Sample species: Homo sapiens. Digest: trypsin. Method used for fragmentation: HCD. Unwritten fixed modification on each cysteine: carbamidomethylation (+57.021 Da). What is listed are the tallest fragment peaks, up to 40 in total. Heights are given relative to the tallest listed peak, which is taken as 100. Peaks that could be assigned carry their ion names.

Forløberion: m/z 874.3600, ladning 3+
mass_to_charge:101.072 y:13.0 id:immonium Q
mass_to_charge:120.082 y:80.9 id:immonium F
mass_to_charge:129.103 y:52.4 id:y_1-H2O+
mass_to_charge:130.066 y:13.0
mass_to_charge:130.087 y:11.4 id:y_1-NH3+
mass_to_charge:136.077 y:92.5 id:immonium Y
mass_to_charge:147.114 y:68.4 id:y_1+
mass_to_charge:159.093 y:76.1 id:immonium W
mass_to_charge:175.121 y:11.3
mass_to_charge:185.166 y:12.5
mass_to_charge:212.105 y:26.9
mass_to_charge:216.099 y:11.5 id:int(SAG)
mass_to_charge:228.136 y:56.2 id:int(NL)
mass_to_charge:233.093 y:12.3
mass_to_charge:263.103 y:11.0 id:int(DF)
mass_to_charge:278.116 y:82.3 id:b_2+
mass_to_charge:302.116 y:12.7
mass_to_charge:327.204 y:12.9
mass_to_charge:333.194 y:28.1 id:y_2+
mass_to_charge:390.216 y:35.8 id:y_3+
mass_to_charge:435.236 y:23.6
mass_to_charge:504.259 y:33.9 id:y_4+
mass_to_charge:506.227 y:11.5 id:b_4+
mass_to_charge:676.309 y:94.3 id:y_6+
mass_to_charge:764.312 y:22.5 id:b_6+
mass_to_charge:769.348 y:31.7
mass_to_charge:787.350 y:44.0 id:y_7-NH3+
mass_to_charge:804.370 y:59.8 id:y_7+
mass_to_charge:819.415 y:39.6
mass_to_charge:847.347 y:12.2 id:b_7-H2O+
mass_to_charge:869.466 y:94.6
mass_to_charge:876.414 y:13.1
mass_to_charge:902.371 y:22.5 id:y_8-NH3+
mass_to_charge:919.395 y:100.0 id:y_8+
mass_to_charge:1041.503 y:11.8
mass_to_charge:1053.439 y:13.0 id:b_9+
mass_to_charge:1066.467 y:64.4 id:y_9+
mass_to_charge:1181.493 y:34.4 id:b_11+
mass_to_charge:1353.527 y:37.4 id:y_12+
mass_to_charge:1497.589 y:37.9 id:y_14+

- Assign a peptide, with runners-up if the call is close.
  YNLDEETTSAGSGDDFDQGDNGWK, secure, 99%

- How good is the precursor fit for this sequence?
  We calculate m/z 874.3564, so the error is +4.1 ppm.